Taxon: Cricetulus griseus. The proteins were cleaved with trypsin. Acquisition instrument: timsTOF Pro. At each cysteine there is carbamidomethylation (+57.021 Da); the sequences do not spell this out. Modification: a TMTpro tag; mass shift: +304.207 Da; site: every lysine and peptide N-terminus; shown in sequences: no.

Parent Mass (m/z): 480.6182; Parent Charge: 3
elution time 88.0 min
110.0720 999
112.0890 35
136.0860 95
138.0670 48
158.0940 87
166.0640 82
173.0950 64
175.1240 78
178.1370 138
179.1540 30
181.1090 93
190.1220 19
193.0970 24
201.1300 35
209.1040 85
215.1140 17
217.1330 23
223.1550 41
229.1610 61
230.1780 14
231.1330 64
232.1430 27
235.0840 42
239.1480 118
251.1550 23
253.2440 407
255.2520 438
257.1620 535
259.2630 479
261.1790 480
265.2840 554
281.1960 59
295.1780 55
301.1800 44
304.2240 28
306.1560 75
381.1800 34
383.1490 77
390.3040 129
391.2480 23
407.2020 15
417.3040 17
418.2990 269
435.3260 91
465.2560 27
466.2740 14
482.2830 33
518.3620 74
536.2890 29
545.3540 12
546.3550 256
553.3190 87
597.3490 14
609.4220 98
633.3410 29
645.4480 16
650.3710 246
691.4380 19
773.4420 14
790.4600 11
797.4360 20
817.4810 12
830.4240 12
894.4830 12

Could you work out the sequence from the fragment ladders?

The precursor at m/z 480.6182 with charge 3+ has a neutral mass of 1438.833 Da.

In the y series, reading runs from the C-terminus and begins at water plus a proton (19.018):
y2 232.1430: +213.1252 = a gap that fits G + R, or N + V (order open)
y4 482.2830: +250.1400 = a gap that fits H + L/I (order open)
y5 553.3190: +71.0360 = A
y6 650.3710: +97.0520 = P
y7 797.4360: +147.0650 = F
y8 894.4830: +97.0470 = P
The whole peptide (MH+) lies 545.36 above the last y ion, matching a gap that fits L/I + Q, after taking off the terminal +304.21 (order open)

The b-ion series, read from the N-terminus, with a start of 1.007 (one proton):
b1 418.2990: +417.2917 = L/I with the terminal +304.21
b2 546.3550: +128.0560 = Q

These steps get as far as LQPFPA<250.1400><213.1252>, leaving the gaps open. L = Leu or Ile.

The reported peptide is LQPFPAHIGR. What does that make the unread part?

250.1400: HI, 250.143 by calculation
213.1252: GR, 213.123 by calculation
The peptide's calculated mass is 1438.837 Da.

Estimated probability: 99%
Marked peaks: immonium H at 110.0720, y1-NH3 at 158.0940, y2-NH3 at 215.1140, y2 at 232.1430, internal PAH at 306.1560, a1 at 390.3040, b1 at 418.2990, y4-NH3 at 465.2560, y4 at 482.2830, a2 at 518.3620, y5-NH3 at 536.2890, b2 at 546.3550, y5 at 553.3190, y6-NH3 at 633.3410, y6 at 650.3710, b4-NH3 at 773.4420, y7 at 797.4360, y8 at 894.4830